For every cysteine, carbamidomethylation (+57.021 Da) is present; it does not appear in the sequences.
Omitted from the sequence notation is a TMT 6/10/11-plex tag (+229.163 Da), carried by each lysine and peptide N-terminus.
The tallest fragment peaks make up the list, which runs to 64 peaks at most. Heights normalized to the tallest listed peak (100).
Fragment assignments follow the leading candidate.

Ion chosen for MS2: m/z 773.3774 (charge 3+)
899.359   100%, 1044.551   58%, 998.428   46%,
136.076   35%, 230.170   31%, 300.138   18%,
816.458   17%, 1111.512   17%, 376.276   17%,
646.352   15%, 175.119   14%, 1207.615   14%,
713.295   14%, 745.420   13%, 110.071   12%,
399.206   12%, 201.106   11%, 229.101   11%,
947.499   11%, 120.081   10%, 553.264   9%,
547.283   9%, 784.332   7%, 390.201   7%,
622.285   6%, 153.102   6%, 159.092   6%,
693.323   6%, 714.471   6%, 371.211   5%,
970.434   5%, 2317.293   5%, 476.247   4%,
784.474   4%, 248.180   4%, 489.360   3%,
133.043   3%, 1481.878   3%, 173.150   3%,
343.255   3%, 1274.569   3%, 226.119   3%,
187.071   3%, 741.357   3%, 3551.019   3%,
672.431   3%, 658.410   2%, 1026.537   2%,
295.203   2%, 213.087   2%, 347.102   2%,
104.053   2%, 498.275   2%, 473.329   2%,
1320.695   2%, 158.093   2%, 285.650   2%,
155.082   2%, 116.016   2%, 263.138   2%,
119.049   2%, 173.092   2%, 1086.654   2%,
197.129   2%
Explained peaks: 175.119: y1, 476.247: y4, 547.283: y5, 646.352: y6, 745.420: y7, 816.458: y8, 947.499: y9, 1044.551: y10, 1207.615: y11, 1320.695: y12, 390.201: b1, 553.264: b2, 713.295: b3, 784.332: b4, 899.359: b5, 998.428: b6, 1111.512: b7, 1274.569: b8, 158.093: y1-NH3, 1026.537: y10-H2O, 970.434: a6, 155.082: int. AT-H2O, 173.092: int. AT, 187.071: int. AD, 201.106: int. PM-CO, 229.101: int. PM, 300.138: int. PMA, 347.102: int. CAD, 399.206: int. PMAV, 498.275: int. PMAVV, 104.053: imm M, 133.043: imm C(cam), 136.076: imm Y, 230.170: intact tag
Putative peptide: CYCADVIYPMAVVATAER, high, 99%
Modifications: only the fixed ones; Formula: C98[13C]4H161N24[15N]O30S3; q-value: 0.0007; Organism: Homo sapiens; Residues whose order the peaks leave open: T15-E17

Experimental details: The sample originates from Homo sapiens. The sample: material: esophageal biopsy; multiplexed: Barrett's esophagus, paired adjacent normal and non-Barrett's control biopsies. Digestion: trypsin. The mass spectrometer used for acquisition was Q Exactive HF-X. These are deconvoluted peaks, so an ion of higher charge, the precursor included, can appear at its 1+ m/z.